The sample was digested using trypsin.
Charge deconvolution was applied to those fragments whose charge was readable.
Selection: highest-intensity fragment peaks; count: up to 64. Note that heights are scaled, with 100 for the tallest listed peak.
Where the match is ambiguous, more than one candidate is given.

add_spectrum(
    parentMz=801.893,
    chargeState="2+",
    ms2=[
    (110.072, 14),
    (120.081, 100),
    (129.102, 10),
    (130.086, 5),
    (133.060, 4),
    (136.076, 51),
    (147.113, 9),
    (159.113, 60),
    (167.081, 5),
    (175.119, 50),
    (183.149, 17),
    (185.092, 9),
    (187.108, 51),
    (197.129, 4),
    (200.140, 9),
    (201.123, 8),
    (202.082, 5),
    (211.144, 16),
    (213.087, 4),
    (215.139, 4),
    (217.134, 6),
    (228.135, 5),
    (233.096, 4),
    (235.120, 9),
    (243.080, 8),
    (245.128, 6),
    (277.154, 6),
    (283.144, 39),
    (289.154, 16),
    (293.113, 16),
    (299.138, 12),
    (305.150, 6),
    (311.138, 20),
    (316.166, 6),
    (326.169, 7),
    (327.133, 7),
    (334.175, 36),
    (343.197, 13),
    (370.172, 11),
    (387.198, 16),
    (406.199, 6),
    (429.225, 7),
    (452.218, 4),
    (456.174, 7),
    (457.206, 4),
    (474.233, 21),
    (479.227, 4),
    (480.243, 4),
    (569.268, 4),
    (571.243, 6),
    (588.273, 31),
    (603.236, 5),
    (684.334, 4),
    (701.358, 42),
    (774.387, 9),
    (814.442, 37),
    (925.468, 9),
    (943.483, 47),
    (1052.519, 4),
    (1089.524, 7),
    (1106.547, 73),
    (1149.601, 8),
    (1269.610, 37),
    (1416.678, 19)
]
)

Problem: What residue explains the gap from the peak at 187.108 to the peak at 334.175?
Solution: The two peaks differ by 147.067; this matches phenylalanine (F), residue mass 147.068.

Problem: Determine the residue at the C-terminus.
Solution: Arginine, i.e. R.

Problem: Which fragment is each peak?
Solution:
m/z 120.081: F immonium
m/z 136.076: Y immonium
m/z 159.113: a2
m/z 167.081: int(SP-H2O)
m/z 175.119: y1
m/z 185.092: int(SP)
m/z 187.108: b2
m/z 200.140: int(LN-CO)
m/z 202.082: int(NS)
m/z 213.087: int(PD)
m/z 228.135: int(LN)
m/z 283.144: int(FY-CO)
m/z 293.113: int(YE)
m/z 299.138: int(YY-CO)
m/z 311.138: int(FY)
m/z 316.166: b3-H2O
m/z 327.133: int(YY)
m/z 334.175: b3
m/z 370.172: y3-NH3
m/z 387.198: y3
m/z 406.199: int(YEI)
m/z 456.174: int(YYE)
m/z 457.206: y4-NH3
m/z 474.233: y4
m/z 479.227: b4-H2O
m/z 571.243: y5-NH3
m/z 588.273: y5
m/z 684.334: y6-NH3
m/z 701.358: y6
m/z 814.442: y7
m/z 925.468: y8-H2O
m/z 943.483: y8
m/z 1089.524: y9-NH3
m/z 1106.547: y9
m/z 1269.610: y10
m/z 1416.678: y11

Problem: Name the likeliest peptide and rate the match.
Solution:
  SVFYYEILNSPDR	99%